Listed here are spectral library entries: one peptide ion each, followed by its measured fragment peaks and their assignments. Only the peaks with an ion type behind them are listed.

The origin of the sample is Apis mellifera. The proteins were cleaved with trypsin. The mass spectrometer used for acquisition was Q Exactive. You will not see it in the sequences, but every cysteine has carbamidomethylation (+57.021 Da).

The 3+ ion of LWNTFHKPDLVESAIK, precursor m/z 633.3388
110.072|332 = immonium H
120.081|146 = immonium F
129.102|322 = y1-H2O
130.087|182 = y1-NH3
147.113|235 = y1
159.091|284 = immonium W
260.196|121 = y2
272.175|329 = a2
288.118|80 = internal ESA
300.170|180 = b2
326.170|74 = internal PDL
418.265|104 = y4
425.240|36 = internal PDLV
547.308|70 = y5
554.282|36 = internal PDLVE
799.927|47 = y14^2+
971.537|999 = y9
1099.632|176 = y10
1580.843|91 = y14-H2O
Probability: 0.90

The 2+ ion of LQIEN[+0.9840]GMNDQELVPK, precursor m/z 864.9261
129.102|200 = y1-H2O
130.086|53 = y1-NH3
147.113|133 = y1
197.129|85 = internal VP
225.123|224 = b2-NH3
226.155|90 = y2-H2O
242.150|999 = b2
244.165|700 = y2
258.107|28 = internal QE
343.232|88 = y3
355.235|81 = b3
371.193|97 = internal QIE
486.219|53 = internal QIEN[+0.9840]
487.176|28 = internal NDQE
713.421|26 = y6
811.408|64 = y7-NH3
942.484|98 = y8
1130.531|125 = y10
1245.567|164 = y11
1357.617|28 = y12-NH3
1374.604|123 = y12
1487.699|171 = y13
Probability: 0.99

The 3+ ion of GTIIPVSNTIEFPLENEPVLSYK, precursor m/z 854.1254
120.081|311 = immonium F
129.102|93 = y1-H2O
130.086|58 = y1-NH3
136.075|90 = immonium Y
147.112|118 = y1
169.133|177 = internal PV-CO
183.149|228 = internal IP-CO
197.128|144 = internal PV
201.123|46 = internal LS
211.144|171 = internal IP
244.165|57 = a3
254.149|814 = b3-H2O
272.160|344 = b3
284.160|75 = internal PVS
303.129|44 = internal SNT
310.174|110 = y2
310.211|52 = internal IPV
357.249|73 = a4
385.246|114 = b4
397.204|218 = y3
454.226|89 = internal PLEN
499.250|139 = internal PVSNT
510.292|158 = y4
583.271|124 = internal PLENE
612.334|76 = internal PVSNTI
706.416|645 = y6
835.445|129 = y7
949.501|328 = y8
1078.538|361 = y9
1191.612|210 = y10
1272.660|34 = b12
1288.679|999 = y11
1435.732|260 = y12
1564.781|87 = y13
Probability: 0.99

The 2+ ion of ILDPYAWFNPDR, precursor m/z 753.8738
120.081|50 = immonium F
136.076|174 = immonium Y
159.091|44 = immonium W
175.119|182 = y1
185.092|43 = internal DP-CO
199.180|211 = a2
207.112|20 = internal YA-CO
212.102|13 = internal NP
213.087|46 = internal DP
227.176|84 = b2
233.128|187 = internal PY-CO
235.106|13 = internal YA
261.123|116 = internal PY
332.161|122 = internal PYA
342.201|22 = b3
370.172|58 = y3-NH3
376.149|53 = internal DPY
387.195|88 = y3
447.185|86 = internal DPYA
484.214|51 = y4-NH3
501.239|108 = y4
518.235|20 = internal PYAW
583.273|15 = y9^2+
648.310|290 = y5
665.304|15 = internal PYAWF
834.386|494 = y6
905.423|580 = y7
1068.487|221 = y8
1165.540|999 = y9
1280.574|188 = y10
Probability: 0.99

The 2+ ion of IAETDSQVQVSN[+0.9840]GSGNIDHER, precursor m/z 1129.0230
157.133|23 = a2
175.119|103 = y1
185.129|109 = b2
216.098|86 = internal SQ
228.135|27 = internal QV
304.161|78 = y2
315.168|29 = internal SQV
331.124|31 = internal DSQ
415.221|29 = b4
417.159|45 = internal AETD
432.172|30 = internal TDSQ
441.220|687 = y3
512.233|35 = b5-H2O
530.245|95 = b5
556.243|94 = y4
599.273|28 = b6-H2O
617.283|29 = b6
669.327|28 = y5
727.327|39 = b7-H2O
745.333|103 = b7
826.395|40 = b8-H2O
840.392|48 = y7
844.399|110 = b8
972.459|36 = b9
984.449|994 = y9
1099.475|253 = y10
1168.484|92 = y11-H2O
1186.507|999 = y11
1285.569|423 = y12
1413.620|515 = y13
1512.693|171 = y14
Probability: 0.99